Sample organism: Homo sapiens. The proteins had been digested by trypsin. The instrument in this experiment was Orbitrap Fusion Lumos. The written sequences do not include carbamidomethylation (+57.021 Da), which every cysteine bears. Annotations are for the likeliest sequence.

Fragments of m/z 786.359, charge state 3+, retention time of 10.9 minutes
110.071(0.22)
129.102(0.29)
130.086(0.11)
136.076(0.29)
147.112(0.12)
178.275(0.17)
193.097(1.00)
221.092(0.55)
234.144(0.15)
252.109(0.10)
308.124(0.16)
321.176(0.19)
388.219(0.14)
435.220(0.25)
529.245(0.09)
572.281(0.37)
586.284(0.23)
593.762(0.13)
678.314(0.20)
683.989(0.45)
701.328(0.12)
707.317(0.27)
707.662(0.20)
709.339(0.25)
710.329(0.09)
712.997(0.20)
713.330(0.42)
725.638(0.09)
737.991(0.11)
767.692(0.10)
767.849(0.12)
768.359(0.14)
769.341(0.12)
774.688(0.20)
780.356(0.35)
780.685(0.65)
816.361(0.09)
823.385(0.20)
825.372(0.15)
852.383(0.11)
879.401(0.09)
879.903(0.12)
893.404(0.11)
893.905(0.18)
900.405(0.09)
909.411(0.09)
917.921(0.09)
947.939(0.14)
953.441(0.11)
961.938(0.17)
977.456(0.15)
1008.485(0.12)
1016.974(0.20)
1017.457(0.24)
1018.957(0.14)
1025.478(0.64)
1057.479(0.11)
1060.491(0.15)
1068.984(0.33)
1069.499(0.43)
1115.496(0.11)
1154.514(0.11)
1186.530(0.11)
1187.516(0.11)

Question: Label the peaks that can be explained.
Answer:
147.11 → y1
234.14 → y2
321.18 → y3
435.22 → y4
572.28 → y5
709.34 → y6
823.39 → y7
1008.49 → y9
586.28 → y10^2
1025.48 → y17^2
683.99 → y17^3
1068.98 → y18^2
713.00 → y18^3
221.09 → b2
308.12 → b3
1057.48 → b9
529.25 → b9^2
1186.53 → b10
593.76 → b10^2
767.85 → b13^2
893.40 → b15^2
961.94 → b16^2
1018.96 → b17^2
129.10 → y1-H2O
130.09 → y1-NH3
1154.51 → y10-NH3
917.92 → y15-NH3^2
1016.97 → y17-NH3^2
1060.49 → y18-NH3^2
816.36 → b14-NH3^2
193.10 → a2
780.36 → precursor-H2O^3
780.69 → precursor-NH3^3
252.11 → int. NH
110.07 → imm. H
136.08 → imm. Y
713.33 → y18^3 13C
893.91 → b15^2 13C

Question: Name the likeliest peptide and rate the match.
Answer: GYSPTHREEEYGKNHHNSSK
Posterior probability: 0.99